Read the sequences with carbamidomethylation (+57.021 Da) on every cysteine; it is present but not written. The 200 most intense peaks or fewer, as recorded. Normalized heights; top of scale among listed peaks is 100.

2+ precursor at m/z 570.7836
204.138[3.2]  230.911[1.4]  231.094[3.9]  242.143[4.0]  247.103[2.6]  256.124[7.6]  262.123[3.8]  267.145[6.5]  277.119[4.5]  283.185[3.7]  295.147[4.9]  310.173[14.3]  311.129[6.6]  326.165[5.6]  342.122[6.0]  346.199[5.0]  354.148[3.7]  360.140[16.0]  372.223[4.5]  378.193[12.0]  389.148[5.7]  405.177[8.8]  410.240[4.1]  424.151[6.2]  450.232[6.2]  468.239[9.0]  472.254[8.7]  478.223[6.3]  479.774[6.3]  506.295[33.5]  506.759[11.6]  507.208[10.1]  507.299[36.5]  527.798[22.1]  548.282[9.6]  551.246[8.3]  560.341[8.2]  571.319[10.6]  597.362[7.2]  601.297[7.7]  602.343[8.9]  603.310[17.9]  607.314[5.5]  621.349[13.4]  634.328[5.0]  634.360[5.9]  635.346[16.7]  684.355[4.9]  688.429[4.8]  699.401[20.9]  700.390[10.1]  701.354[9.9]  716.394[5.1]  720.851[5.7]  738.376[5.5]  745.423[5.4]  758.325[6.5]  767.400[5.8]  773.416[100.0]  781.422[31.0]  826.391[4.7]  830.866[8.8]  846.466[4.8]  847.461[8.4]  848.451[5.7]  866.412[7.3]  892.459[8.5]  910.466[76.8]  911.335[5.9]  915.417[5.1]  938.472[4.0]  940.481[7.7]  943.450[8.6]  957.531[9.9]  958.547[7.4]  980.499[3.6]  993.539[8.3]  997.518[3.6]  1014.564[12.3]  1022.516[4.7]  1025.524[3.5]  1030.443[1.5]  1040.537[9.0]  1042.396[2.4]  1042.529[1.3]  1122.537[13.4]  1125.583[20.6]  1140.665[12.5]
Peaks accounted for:
y2 +YK 310.173
y4 +PV 506.295
y5 +Q 634.360
y6 +F 781.422
y7 +E 910.466
b2 +TE 231.094
b3 +E 360.140
b4 +F 507.208
y7-H2O 892.459
b3-H2O 342.122
int EFQ 405.177
int FQPV 472.254
Sequences that fit:
1) TEEFQPVYK, probability 0.98
Modified residues: none | Monoisotopic mass: 1139.5499 Da | Share of listed intensity explained: 25% | Bonds covered: 5 of 8 | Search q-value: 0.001 | From protein: Integrin beta-1 (ITGB1, P05556) | Residues: 338-346 | Specificity: one end was not made by the enzyme | Order taken from the database: T1-E2, P6-V7, Y8-K9

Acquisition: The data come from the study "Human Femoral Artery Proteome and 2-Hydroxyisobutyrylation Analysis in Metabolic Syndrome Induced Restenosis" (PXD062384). Sample origin: Homo sapiens. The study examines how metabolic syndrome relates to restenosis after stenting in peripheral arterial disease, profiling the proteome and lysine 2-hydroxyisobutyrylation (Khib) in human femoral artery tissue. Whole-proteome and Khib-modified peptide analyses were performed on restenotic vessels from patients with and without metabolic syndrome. The protease here was trypsin. Acquisition instrument: timsTOF Pro. Fragments with a clear isotope pattern were recalculated as singly charged ions.